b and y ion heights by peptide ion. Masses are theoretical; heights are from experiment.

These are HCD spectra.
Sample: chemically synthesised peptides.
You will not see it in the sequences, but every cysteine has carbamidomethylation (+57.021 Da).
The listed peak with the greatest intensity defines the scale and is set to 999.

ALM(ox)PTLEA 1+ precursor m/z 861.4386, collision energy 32
BEGIN PEAKS
(185.128, 190) "b2",
(219.098, 60) "y2",
(332.164, 310) "b3",
(433.229, 50) "y4",
(530.282, 999) "y5",
(643.348, 80) "b6",
(677.317, 80) "y6",
(772.391, 50) "b7"
END PEAKS

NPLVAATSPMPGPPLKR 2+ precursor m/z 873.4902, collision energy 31
BEGIN PEAKS
(175.119, 139) "y1",
(212.103, 418) "b2",
(325.187, 953) "b3",
(424.255, 511) "b4",
(495.293, 302) "b5",
(566.330, 232) "b6",
(610.404, 46) "y5",
(661.866, 23) "y13++",
(667.377, 93) "b7",
(764.478, 441) "y7",
(816.469, 139) "y16++",
(992.571, 999) "y9",
(1079.603, 604) "y10",
(1180.651, 627) "y11",
(1251.688, 604) "y12",
(1322.725, 976) "y13",
(1421.793, 349) "y14"
END PEAKS

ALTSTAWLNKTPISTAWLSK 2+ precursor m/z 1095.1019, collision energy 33
BEGIN PEAKS
(147.113, 160) "y1",
(185.128, 240) "b2",
(234.145, 569) "y2",
(286.176, 280) "b3",
(347.229, 500) "y3",
(533.308, 549) "y4",
(545.293, 310) "b6",
(604.345, 200) "y5",
(699.393, 140) "b13++",
(705.393, 70) "y6",
(731.372, 330) "b7",
(792.425, 360) "y7",
(793.433, 70) "b15++",
(822.959, 120) "y14++",
(844.456, 180) "b8",
(921.991, 60) "b17++",
(952.517, 130) "y17++",
(958.499, 50) "b9",
(1002.562, 999) "y9",
(1003.041, 110) "y18++",
(1059.583, 60) "y19++",
(1086.594, 420) "b10",
(1103.609, 639) "y10",
(1187.642, 380) "b11",
(1231.704, 330) "y11",
(1345.747, 440) "y12",
(1397.779, 70) "b13",
(1458.832, 370) "y13",
(1644.911, 130) "y14"
END PEAKS

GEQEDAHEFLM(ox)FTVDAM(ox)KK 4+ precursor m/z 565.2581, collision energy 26
BEGIN PEAKS
(147.113, 104) "y1",
(187.071, 500) "b2",
(247.144, 42) "y4++",
(275.208, 21) "y2",
(315.130, 83) "b3",
(354.191, 42) "y6++",
(404.715, 83) "y7++",
(478.250, 83) "y8++",
(493.280, 62) "y4",
(543.599, 42) "y13+++",
(551.767, 146) "y9++",
(567.278, 166) "y14+++",
(605.620, 250) "y15+++",
(608.307, 291) "y5",
(648.634, 500) "y16+++",
(652.267, 42) "b11++",
(681.843, 83) "y11++",
(691.320, 999) "y17+++",
(707.376, 270) "y6",
(746.365, 62) "y12++",
(808.423, 187) "y7",
(814.894, 21) "y13++",
(850.413, 21) "y14++",
(907.926, 62) "y15++",
(955.492, 104) "y8"
END PEAKS

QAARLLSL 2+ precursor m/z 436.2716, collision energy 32
BEGIN PEAKS
(132.102, 999) "y1",
(200.103, 50) "b2",
(219.134, 999) "y2",
(270.666, 25) "b5++",
(327.208, 50) "b6++",
(370.724, 874) "b7++",
(540.325, 200) "b5",
(601.403, 100) "y5",
(653.409, 175) "b6",
(672.440, 924) "y6",
(740.441, 125) "b7",
(743.477, 524) "y7"
END PEAKS

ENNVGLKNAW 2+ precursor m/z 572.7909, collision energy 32
BEGIN PEAKS
(205.097, 599) "y1",
(244.093, 549) "b2",
(276.134, 150) "y2",
(358.136, 519) "b3",
(378.206, 10) "b7++",
(390.177, 70) "y3",
(457.204, 90) "b4",
(470.746, 20) "b9++",
(514.226, 30) "b5",
(518.272, 470) "y4",
(627.310, 40) "b6",
(631.356, 130) "y5",
(688.378, 999) "y6",
(755.405, 20) "b7",
(787.446, 180) "y7",
(869.448, 70) "b8",
(901.489, 120) "y8",
(940.485, 130) "b9"
END PEAKS

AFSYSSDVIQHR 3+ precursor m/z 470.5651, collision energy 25
BEGIN PEAKS
(175.119, 30) "y1",
(219.113, 180) "b2",
(277.164, 20) "y4++",
(306.145, 30) "b3",
(312.178, 60) "y2",
(326.698, 20) "y5++",
(384.212, 10) "y6++",
(427.728, 60) "y7++",
(440.236, 150) "y3",
(471.244, 280) "y8++",
(552.775, 190) "y9++",
(596.291, 999) "y10++",
(652.389, 60) "y5",
(669.826, 90) "y11++",
(767.416, 60) "y6",
(854.448, 100) "y7",
(941.480, 220) "y8"
END PEAKS

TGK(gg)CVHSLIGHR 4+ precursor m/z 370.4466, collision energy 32
BEGIN PEAKS
(156.593, 150) "y2++",
(159.076, 120) "b2",
(175.119, 460) "y1",
(185.103, 80) "y3++",
(241.645, 80) "y4++",
(312.178, 180) "y2",
(333.168, 30) "b8+++",
(369.199, 999) "y3",
(410.233, 260) "y7++",
(440.903, 90) "y10+++",
(442.706, 40) "b7++",
(459.767, 30) "y8++",
(482.283, 529) "y4",
(539.782, 250) "y9++",
(595.367, 230) "y5",
(682.399, 539) "y6",
(819.458, 200) "y7",
(918.527, 40) "y8",
(1078.557, 30) "y9"
END PEAKS

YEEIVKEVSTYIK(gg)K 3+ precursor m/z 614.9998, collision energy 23
BEGIN PEAKS
(147.113, 30) "y1",
(293.113, 340) "b2",
(333.203, 30) "y4++",
(383.727, 40) "y5++",
(389.251, 70) "y2",
(422.156, 120) "b3",
(427.243, 60) "y6++",
(446.227, 40) "b7++",
(495.761, 40) "b8++",
(502.335, 160) "y3",
(535.240, 60) "b4",
(539.277, 30) "b9++",
(589.801, 10) "b10++",
(605.346, 90) "y9++",
(634.308, 60) "b5",
(654.880, 180) "y10++",
(665.398, 160) "y4",
(671.332, 10) "b11++",
(711.422, 170) "y11++",
(766.446, 110) "y5",
(775.943, 999) "y12++",
(840.464, 210) "y13++",
(848.943, 10) "b13++",
(853.478, 160) "y6",
(891.446, 80) "b7",
(952.546, 20) "y7",
(990.514, 60) "b8",
(1077.546, 30) "b9",
(1081.589, 20) "y8",
(1178.594, 30) "b10"
END PEAKS

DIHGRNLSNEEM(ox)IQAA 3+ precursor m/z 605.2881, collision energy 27
BEGIN PEAKS
(161.092, 200) "y2",
(289.151, 30) "y3",
(366.177, 40) "b3",
(423.199, 10) "b4",
(504.254, 20) "b9++",
(568.776, 90) "b10++",
(633.297, 360) "b11++",
(706.815, 999) "b12++",
(763.357, 200) "b13++",
(806.427, 30) "b7",
(827.386, 130) "b14++",
(862.905, 10) "b15++",
(893.459, 20) "b8",
(1007.502, 10) "b9",
(1136.544, 10) "b10",
(1265.587, 10) "b11"
END PEAKS